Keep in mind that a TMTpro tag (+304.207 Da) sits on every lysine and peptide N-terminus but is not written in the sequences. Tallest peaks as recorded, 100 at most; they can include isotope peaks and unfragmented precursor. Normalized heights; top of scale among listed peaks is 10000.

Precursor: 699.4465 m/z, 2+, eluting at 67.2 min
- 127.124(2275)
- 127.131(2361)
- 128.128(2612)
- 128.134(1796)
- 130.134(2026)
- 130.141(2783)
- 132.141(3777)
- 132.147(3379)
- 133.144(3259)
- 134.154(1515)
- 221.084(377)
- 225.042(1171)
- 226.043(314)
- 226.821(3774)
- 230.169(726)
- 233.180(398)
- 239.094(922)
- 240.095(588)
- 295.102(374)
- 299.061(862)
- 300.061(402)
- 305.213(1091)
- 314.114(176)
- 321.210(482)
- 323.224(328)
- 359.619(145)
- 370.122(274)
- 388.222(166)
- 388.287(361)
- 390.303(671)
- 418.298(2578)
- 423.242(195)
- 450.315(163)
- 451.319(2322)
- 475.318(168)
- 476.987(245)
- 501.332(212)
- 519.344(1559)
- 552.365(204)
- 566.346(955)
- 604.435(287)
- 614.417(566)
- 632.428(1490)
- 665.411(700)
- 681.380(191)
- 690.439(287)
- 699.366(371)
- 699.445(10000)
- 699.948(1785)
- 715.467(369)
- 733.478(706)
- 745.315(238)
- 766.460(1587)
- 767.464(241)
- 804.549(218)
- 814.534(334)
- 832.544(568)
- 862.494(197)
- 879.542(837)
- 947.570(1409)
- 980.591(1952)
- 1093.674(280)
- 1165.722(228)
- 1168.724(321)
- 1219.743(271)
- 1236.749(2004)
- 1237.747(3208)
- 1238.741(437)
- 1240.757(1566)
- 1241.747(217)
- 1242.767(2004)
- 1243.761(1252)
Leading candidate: LTITVDK (0.99)
Monoisotopic mass: 1396.8787 Da
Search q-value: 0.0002
Protein: ABC-type organic solvent resistance transport system substrate-bindin protein (Bd3803, Q6MGW6)
Taxon: Bdellovibrio bacteriovorus
Interpreted peaks:
m/z 127.12: reporter
m/z 127.13: reporter
m/z 128.13: reporter
m/z 128.13: reporter
m/z 130.13: reporter
m/z 130.14: reporter
m/z 132.14: reporter
m/z 132.15: reporter
m/z 133.14: reporter
m/z 134.15: reporter
m/z 305.21: intact tag
m/z 390.30: a1
m/z 418.30: b1
m/z 451.32: y1
m/z 501.33: b2-H2O
m/z 519.34: b2
m/z 566.35: y2
m/z 604.44: a3
m/z 614.42: b3-H2O
m/z 632.43: b3
m/z 665.41: y3
m/z 690.44: precursor-H2O++
m/z 699.45: precursor++
m/z 699.95: precursor++ isotope
m/z 715.47: b4-H2O
m/z 733.48: b4
m/z 766.46: y4
m/z 767.46: y4 isotope
m/z 804.55: a5
m/z 814.53: b5-H2O
m/z 832.54: b5
m/z 879.54: y5
m/z 947.57: b6
m/z 980.59: y6

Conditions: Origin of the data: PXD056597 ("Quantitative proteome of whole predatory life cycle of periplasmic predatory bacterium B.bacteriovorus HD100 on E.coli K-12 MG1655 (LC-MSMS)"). The origin of the sample is Bdellovibrio bacteriovorus HD100. Sample details: strain: HD100 and K-12 MG1655; material: cell pellet; genotype: wild type; medium: Ca/HEPES buffer. Protease for the digest: trypsin. Instrument = Orbitrap Fusion Lumos.